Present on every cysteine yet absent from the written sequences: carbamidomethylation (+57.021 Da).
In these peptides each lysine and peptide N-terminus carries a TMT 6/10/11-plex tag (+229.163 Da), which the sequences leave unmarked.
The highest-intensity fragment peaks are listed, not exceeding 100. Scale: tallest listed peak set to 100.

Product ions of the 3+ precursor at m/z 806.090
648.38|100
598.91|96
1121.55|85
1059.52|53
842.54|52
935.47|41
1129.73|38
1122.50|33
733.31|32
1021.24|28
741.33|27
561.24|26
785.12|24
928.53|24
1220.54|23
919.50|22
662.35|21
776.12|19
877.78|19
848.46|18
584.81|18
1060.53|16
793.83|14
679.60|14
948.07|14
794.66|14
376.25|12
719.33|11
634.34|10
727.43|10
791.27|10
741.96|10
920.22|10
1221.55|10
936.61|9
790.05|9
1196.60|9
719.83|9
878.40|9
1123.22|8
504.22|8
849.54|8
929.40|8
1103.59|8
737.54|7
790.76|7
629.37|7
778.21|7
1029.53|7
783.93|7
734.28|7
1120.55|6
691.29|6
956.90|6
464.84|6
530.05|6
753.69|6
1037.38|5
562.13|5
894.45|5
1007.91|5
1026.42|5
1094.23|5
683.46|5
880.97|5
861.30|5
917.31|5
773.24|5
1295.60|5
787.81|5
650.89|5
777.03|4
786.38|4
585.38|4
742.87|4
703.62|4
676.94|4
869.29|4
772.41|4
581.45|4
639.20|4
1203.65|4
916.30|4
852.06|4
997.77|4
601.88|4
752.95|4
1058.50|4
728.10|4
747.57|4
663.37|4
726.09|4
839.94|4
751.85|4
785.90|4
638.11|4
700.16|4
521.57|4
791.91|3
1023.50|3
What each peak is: 376.25 -> y1 +K, 504.22 -> y2 +Q, 662.35 -> y4 +TG, 733.31 -> y5 +A, 848.46 -> y6 +D, 935.47 -> y7 +S, 1121.55 -> y8 +W, 1220.54 -> y9 +V, 679.60 -> y10²⁺ +H, 894.45 -> y14²⁺, 629.37 -> b4, 1059.52 -> b8, 1196.60 -> b9 +H, 598.91 -> b9²⁺, 1295.60 -> b10 +V, 648.38 -> b10²⁺, 741.33 -> b11²⁺ +W, 785.12 -> b12²⁺ +S, 842.54 -> b13²⁺ +D, 877.78 -> b14²⁺ +A, 956.90 -> b16²⁺ +TG, 1021.24 -> b17²⁺ +Q, 1103.59 -> y8-H2O, 919.50 -> b15-H2O²⁺, 948.07 -> b16-H2O²⁺, 561.24 -> y3 or y8²⁺, 928.53 -> b7 or b15²⁺, 663.37 -> y4 13C, 734.28 -> y5 13C, 849.54 -> y6 13C, 936.61 -> y7 13C, 1060.53 -> b8 13C, 1122.50 -> y8 13C, 1221.55 -> y9 13C
Top hit: LGTQANNMHVWSDATGQK (prob. 99%)
Modified residues: only the fixed ones
Formula: C98[13C]8H168N28[15N]2O32S
Calculated mass: 2415.2371 Da
Cleavages seen: 10 of 17
Source protein: Inner membrane lipoprotein DcrB (dcrB, P0AEE1)
Location: 65-82
Precursor neutral mass: 2415.248 Da
Order not fixed by the main ion series: L1-Q4, A5-M8, T15-G16

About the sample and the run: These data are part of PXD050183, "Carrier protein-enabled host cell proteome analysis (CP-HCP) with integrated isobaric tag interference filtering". Origin (species): Escherichia coli. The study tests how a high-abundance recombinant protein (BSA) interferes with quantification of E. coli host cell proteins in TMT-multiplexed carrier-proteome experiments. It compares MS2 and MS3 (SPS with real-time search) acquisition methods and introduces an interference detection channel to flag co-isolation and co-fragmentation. Sample conditions: strain: DH5-alpha; material: cell lysate digest; medium: LB broth. The digesting enzyme was trypsin. These are CID spectra acquired on Orbitrap Fusion. Fragment m/z values are accurate only to about 0.5.